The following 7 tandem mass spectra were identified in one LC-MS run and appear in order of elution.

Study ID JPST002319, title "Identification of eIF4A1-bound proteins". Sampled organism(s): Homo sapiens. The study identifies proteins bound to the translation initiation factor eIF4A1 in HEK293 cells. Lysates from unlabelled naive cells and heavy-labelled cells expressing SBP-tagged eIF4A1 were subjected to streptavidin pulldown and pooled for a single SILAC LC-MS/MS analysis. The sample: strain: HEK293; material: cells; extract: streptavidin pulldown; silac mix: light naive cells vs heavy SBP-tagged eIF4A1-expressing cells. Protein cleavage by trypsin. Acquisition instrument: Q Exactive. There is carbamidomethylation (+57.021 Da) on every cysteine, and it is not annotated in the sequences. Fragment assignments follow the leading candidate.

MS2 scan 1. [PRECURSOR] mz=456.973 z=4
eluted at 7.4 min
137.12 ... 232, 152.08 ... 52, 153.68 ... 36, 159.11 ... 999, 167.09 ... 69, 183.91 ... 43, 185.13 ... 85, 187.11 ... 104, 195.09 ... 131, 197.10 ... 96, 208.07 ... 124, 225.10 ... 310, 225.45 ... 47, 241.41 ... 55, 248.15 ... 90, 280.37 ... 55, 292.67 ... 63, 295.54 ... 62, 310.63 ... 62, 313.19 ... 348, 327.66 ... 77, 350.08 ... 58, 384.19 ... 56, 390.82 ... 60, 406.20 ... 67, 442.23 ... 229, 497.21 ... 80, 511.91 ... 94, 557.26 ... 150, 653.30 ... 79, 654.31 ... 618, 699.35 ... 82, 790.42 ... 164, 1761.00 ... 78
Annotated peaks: 159.11 [a2]; 167.09 [internal HG-CO]; 185.13 [y1]; 187.11 [b2]; 195.09 [internal HG]; 197.10 [internal SH-CO]; 225.10 [internal SH]; 313.19 [y2]; 327.66 [y5++]; 442.23 [y3]; 557.26 [y4]; 654.31 [y5]; 790.42 [y6]
Top candidate: SVSHGSNHTQK[+8.0142]PDEQR[+10.0083] (confidence 0.90)

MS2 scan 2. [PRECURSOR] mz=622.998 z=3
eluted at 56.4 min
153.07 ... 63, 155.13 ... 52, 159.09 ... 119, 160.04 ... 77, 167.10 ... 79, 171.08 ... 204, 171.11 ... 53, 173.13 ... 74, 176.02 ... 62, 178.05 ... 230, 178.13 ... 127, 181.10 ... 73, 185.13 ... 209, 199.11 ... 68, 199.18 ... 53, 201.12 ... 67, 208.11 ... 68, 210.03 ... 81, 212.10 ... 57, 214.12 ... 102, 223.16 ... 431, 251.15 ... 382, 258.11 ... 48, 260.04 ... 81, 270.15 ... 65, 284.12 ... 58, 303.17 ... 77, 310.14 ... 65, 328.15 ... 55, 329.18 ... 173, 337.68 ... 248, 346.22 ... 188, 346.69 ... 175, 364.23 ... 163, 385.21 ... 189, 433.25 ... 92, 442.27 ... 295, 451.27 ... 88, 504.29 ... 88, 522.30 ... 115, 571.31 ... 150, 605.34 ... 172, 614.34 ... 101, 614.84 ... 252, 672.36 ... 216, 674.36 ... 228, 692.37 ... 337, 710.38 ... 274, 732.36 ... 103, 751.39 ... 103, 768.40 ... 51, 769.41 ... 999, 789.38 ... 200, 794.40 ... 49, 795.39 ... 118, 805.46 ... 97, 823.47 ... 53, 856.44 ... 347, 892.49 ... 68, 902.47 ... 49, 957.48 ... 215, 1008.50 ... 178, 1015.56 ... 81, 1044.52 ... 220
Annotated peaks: 171.11 [internal LG]; 173.13 [internal IS-CO]; 181.10 [internal PT-H2O]; 185.13 [y1]; 199.11 [internal PT]; 201.12 [internal IS]; 223.16 [a2]; 251.15 [b2]; 303.17 [b6-H2O++]; 310.14 [internal PTE-H2O]; 328.15 [internal PTE]; 329.18 [y3]; 346.22 [b3-H2O]; 346.69 [b7-H2O++]; 364.23 [b3]; 385.21 [y7++]; 433.25 [b4-H2O]; 442.27 [y4]; 451.27 [b4]; 522.30 [b5]; 571.31 [y5]; 605.34 [b6-H2O]; 672.36 [y6]; 692.37 [b7-H2O]; 710.38 [b7]; 751.39 [y7-H2O]; 769.41 [y7]; 805.46 [b8-H2O]; 823.47 [b8]; 856.44 [y8]; 892.49 [b9-H2O]; 957.48 [y9]; 1044.52 [y10]
Top candidate: HIISATSLSTSPTELGSR[+10.0083] (confidence 0.99)

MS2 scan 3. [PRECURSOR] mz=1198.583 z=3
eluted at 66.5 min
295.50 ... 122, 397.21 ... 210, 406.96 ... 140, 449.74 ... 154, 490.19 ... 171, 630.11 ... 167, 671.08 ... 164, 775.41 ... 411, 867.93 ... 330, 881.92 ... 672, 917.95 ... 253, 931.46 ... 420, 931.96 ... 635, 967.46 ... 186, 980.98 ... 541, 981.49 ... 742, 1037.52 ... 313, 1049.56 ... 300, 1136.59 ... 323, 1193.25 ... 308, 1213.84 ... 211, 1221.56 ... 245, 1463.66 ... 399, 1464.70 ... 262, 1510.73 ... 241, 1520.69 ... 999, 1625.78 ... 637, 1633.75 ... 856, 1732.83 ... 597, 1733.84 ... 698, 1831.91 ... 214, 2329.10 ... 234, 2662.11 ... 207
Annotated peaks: 397.21 [b3]; 490.19 [internal PNYD]; 775.41 [y7]; 881.92 [b16++]; 931.46 [b17++]; 931.96 [b17++ 13C]; 980.98 [b18++]; 1037.52 [b19++]; 1049.56 [b10]; 1136.59 [b11]; 1221.56 [y11]; 1463.66 [y14]; 1510.73 [b14]; 1520.69 [y15]; 1625.78 [b15]; 1633.75 [y16]; 1732.83 [y17]; 1733.84 [y17 13C]; 1831.91 [y18]
Top candidate: TER[+10.0083]PVNSAALSPNYDHVVLGGGQEAMDVTTTSTR[+10.0083] (confidence 0.90)

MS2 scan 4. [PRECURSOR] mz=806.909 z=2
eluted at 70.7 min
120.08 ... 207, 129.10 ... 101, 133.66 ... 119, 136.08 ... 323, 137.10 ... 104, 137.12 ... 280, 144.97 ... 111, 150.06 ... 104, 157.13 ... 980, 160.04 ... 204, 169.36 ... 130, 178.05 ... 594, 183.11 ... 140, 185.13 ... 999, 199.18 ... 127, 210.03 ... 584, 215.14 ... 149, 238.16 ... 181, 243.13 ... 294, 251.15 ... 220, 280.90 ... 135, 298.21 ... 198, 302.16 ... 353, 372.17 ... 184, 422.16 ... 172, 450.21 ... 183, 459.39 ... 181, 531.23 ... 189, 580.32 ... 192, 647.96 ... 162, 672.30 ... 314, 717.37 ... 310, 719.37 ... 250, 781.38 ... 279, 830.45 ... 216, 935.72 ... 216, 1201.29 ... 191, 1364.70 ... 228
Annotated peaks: 136.08 [imm(Y)]; 137.12 [y1-H2O]; 157.13 [a2]; 185.13 [b2]; 238.16 [y2-CH4SO]; 298.21 [b3]; 302.16 [y2]; 372.17 [internal IEE]; 531.23 [y4]; 580.32 [y5-CH4SO]; 717.37 [y6-CH4SO]; 719.37 [b6]; 781.38 [y6]
Top candidate: AIIEEYLHLNDM[+15.9949]K[+8.0142] (confidence 0.99)

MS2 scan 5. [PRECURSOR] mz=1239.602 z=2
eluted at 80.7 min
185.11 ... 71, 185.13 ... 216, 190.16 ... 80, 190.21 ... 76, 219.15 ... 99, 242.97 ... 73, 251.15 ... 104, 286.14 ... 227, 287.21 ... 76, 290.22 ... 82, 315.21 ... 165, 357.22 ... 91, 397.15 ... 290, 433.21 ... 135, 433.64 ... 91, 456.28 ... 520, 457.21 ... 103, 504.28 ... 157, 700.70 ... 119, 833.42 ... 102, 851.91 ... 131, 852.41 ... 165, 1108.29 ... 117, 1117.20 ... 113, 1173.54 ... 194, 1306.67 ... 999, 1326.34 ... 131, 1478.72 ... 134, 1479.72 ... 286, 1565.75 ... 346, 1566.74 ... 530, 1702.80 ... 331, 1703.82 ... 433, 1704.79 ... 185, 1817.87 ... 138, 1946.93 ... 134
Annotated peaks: 185.13 [y1]; 219.15 [a2]; 251.15 [internal IH]; 286.14 [internal DGL]; 397.15 [internal HSGD]; 456.28 [y4]; 851.91 [y15++]; 852.41 [y15++ 13C]; 1306.67 [y11]; 1478.72 [y13]; 1565.75 [y14]; 1702.80 [y15]; 1946.93 [y17]
Top candidate: FVDGLMIHSGDPVNYYVDTAVR[+10.0083] (confidence 0.90)

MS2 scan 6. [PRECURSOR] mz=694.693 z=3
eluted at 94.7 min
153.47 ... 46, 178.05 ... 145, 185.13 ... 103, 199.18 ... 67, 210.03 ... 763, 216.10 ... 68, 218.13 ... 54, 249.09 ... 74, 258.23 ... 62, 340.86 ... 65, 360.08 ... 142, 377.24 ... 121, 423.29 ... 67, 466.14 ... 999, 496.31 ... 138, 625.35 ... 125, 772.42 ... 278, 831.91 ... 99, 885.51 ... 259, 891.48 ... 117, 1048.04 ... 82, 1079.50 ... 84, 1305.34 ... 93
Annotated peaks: 185.13 [b2]; 496.31 [y4]; 625.35 [y5]; 772.42 [y6]; 885.51 [y7]
Top candidate: ALM[+15.9949]TAVCYSAIIFETPLR[+10.0083] (confidence 0.90)

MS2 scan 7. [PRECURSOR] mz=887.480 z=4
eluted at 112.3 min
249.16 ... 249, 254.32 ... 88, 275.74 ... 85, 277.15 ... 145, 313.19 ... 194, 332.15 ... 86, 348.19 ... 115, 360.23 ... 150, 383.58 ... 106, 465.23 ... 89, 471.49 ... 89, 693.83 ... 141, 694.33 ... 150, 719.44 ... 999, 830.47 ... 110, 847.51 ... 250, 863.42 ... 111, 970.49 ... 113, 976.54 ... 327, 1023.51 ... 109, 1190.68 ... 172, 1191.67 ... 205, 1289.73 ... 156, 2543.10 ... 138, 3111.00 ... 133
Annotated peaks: 249.16 [a2]; 277.15 [b2]; 313.19 [internal LQA]; 348.19 [internal ALY]; 360.23 [y6++]; 693.83 [b11++]; 694.33 [b11++ 13C]; 719.44 [y6]; 830.47 [y7-NH3]; 847.51 [y7]; 976.54 [y8]; 1023.51 [b17++]; 1190.68 [y10]; 1289.73 [y11]
Top candidate: YLCDEQK[+8.0142]ELQALYALQALVVTLEQPPNLLR[+10.0083] (confidence 0.90)